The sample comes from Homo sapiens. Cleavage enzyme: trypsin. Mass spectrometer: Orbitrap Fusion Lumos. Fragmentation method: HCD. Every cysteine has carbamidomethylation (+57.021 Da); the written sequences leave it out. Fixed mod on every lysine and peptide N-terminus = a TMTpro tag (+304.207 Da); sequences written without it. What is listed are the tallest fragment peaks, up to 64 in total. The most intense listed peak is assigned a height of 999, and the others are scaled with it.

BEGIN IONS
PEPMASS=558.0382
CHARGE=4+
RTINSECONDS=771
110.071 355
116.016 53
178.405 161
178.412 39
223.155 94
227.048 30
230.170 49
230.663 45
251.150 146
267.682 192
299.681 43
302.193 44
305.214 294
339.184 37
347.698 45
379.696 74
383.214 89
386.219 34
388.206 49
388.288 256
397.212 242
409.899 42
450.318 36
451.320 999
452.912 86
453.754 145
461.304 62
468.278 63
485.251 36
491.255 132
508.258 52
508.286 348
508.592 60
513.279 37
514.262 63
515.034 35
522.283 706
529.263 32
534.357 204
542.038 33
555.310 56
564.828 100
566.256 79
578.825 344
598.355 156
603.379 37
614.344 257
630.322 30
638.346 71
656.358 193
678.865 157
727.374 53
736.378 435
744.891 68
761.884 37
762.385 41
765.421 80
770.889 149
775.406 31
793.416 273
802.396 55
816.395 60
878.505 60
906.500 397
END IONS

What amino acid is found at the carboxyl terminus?
Lysine [K].

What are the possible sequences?
* YSTHLHLAEDCM[+15.9949]K 0.99

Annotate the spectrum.
451.320 → y1
522.283 → b6++
736.378 → b10++
906.500 → b5
110.071 → Imm-H
578.825 → b7++
305.214 → intact tag
793.416 → b4
614.344 → b8++
397.212 → b4++
534.357 → y2-CH4SO
656.358 → b3
267.682 → y2-CH4SO++
678.865 → b9++
598.355 → y2
251.150 → int HL
453.754 → b5++
491.255 → b10+++
223.155 → int HL-CO
452.912 → b9+++
765.421 → a4
379.696 → y3++
638.346 → b3-H2O
468.278 → b1
878.505 → a5
816.395 → b11++
555.310 → b2
727.374 → b10-H2O++
388.206 → b4-H2O++
347.698 → y3-CH4SO++
299.681 → y2++
409.899 → b8+++
513.279 → b6-H2O++
386.219 → b7+++
542.038 → parent-CH4SO++++
775.406 → b4-H2O

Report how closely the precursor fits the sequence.
Error +1.0 ppm vs. calculated m/z 558.0377.

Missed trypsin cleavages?
No missed sites.